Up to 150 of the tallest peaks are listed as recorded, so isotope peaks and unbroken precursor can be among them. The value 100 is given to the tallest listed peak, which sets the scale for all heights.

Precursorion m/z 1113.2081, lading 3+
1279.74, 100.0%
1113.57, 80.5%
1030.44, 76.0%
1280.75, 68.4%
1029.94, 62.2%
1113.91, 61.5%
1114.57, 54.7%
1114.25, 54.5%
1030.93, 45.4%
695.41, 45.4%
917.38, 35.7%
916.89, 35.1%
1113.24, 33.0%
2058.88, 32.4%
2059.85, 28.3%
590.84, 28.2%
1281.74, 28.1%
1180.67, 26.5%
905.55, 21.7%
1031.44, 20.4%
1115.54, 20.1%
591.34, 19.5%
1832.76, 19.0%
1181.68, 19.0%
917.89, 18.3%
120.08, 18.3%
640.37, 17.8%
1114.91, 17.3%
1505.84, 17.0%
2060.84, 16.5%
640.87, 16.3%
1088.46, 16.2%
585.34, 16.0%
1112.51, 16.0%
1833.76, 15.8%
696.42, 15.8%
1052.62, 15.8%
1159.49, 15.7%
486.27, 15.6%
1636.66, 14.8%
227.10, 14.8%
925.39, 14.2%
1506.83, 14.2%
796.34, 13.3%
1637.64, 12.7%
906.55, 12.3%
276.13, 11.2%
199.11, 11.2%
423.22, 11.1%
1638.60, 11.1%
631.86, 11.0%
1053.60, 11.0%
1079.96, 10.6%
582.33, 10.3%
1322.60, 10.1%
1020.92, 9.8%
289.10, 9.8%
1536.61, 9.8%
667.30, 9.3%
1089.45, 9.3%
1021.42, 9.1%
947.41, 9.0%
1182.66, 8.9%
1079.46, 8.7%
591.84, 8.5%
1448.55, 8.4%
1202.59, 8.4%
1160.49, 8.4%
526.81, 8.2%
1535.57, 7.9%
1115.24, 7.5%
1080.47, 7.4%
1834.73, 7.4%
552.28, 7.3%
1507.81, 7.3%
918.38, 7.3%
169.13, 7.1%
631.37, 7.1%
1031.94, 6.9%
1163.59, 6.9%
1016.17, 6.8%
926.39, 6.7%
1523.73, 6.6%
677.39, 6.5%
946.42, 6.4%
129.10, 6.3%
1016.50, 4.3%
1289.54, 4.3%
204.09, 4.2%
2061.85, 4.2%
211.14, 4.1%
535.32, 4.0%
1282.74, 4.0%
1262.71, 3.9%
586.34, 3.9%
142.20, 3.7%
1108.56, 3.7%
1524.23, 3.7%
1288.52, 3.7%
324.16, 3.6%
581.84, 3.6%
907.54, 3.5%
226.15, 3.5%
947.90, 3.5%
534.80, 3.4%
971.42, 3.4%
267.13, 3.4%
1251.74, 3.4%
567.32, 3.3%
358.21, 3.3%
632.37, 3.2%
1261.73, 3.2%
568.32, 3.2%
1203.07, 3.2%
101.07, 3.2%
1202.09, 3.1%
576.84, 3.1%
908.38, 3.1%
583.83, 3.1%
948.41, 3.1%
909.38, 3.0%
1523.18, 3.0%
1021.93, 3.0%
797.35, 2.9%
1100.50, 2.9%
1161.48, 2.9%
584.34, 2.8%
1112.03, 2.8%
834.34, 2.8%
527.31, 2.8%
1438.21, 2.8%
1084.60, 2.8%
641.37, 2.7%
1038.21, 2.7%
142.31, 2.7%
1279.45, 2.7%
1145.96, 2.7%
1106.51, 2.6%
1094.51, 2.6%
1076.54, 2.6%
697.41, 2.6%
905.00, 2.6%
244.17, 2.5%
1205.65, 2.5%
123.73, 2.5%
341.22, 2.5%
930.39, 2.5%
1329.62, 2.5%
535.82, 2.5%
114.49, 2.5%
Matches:
1. KPTPASIPLFQVPEPVTSC[Carbamidomethyl]EAYEEDRETF (secure)
PTMs: carbamidomethylation on C19
Molecular formula: C149H225N35O50S
Precursor error: +4.9 ppm
Explained intensity: 63%
Bonds covered: 19 of 28
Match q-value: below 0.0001
From protein: Alpha-fetoprotein (AFP, P02771)
Protein positions: 130-158
Neutral mass: 3336.602 Da
Residues the ladder does not order: K1-P2, T3-S6, P8-L9, P13-E14, P15-V16, R26-E27, T28-F29
Peak assignments:
ion	m/z
b12	1279.74
y17 2+ iso1	1030.44
b12 iso1	1280.75
y17 2+	1029.94
y17 2+ iso2	1030.93
b7	695.41
y15 2+ iso1	917.38
y15 2+	916.89
y17	2058.88
b11 2+	590.84
b12 iso2	1281.74
b11	1180.67
b9	905.55
y17 2+ iso3	1031.44
b11 2+ iso1	591.34
y15	1832.76
b11 iso1	1181.68
y15 2+ iso2	917.89
imm F	120.08
b12 2+	640.37
b14	1505.84
b12 2+ iso1	640.87
y8	1088.46
internal-PLFQV	585.34
y15 iso1	1833.76
b7 iso1	696.42
b10	1052.62
y9	1159.49
internal-PLFQ	486.27
y13	1636.66
internal-PE	227.10
y7	925.39
y6	796.34
b9 iso1	906.55
internal-FQ	276.13
internal-PT	199.11
internal-VPEP	423.22
b12-NH3 2+	631.86
y18 2+ iso1	1079.96
b6	582.33
y17-H2O 2+	1020.92
y5	667.30
y8 iso1	1089.45
y17-H2O 2+ iso1	1021.42
y18 2+	1079.46
b11 2+ iso2	591.84
y11	1448.55
y9 iso1	1160.49
b10 2+	526.81
y12	1535.57
y18 2+ iso2	1080.47
y4	552.28
b12-H2O 2+	631.37
y7 iso1	926.39
b7-H2O	677.39
internal-IP	211.14
b12 iso3	1282.74
b12-NH3	1262.71
internal-PLFQV iso1	586.34
y10	1288.52
internal-PEP	324.16
b11-H2O 2+	581.84
b2	226.15
y2	267.13
a12	1251.74
internal-PLF	358.21
b12-NH3 2+ iso1	632.37
b12-H2O	1261.73
imm Q	101.07
y7-NH3	908.38
y7-NH3 iso1	909.38
y6 iso1	797.35
y9 iso2	1161.48
b10 2+ iso1	527.31
b12 2+ iso2	641.37

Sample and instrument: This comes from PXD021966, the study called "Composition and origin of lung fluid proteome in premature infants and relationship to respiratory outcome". Origin (species): Homo sapiens. Sample conditions: material: tracheal aspirate; clinical group: intubated premature infant with lung injury. Cleaved with trypsin. Measured on Q Exactive (HCD).